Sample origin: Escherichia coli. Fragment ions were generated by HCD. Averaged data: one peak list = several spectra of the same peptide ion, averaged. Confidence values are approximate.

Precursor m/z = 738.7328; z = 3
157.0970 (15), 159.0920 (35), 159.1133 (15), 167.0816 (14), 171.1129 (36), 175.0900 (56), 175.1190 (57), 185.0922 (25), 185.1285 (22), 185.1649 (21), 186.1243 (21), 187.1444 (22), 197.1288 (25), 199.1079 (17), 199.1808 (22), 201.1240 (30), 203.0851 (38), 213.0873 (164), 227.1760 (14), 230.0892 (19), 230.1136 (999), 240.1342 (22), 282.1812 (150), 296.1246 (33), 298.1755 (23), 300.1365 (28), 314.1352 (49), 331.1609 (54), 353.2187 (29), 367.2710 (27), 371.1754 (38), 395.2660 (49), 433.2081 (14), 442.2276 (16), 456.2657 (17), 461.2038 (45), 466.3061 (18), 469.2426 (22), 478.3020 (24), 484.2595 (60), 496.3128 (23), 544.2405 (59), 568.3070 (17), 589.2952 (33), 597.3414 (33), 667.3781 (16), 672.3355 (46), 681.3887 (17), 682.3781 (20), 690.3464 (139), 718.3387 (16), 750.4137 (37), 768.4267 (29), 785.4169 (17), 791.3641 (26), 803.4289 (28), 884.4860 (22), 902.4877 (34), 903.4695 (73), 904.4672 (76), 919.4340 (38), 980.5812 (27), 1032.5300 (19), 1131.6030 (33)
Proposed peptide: MAPALLTGNTIVIKPSEFTPN [0.99]
PTMs: none
Molecular formula: C100H164N24O30S
Bonds covered: 10 of 20
Taxon: Escherichia coli
Fragment ions:
ion	m/z
PS-CO internal	157.0970
PS-H2O internal	167.0816
TP-CO internal	171.1129
a2	175.0900
PS internal	185.0922
AL internal	185.1285
TP internal	199.1079
LL-CO internal	199.1808
b2	203.0851
y2-NH3	213.0873
LL internal	227.1760
y2	230.1136
APA internal	240.1342
PAL internal	282.1812
b3	300.1365
y3-NH3	314.1352
y3	331.1609
APAL internal	353.2187
b4	371.1754
PALL internal	395.2660
KPSE internal	442.2276
a5	456.2657
y4-NH3	461.2038
b5	484.2595
PALLT internal	496.3128
b6	597.3414
y7	791.3641
y9	1032.5300
y10	1131.6030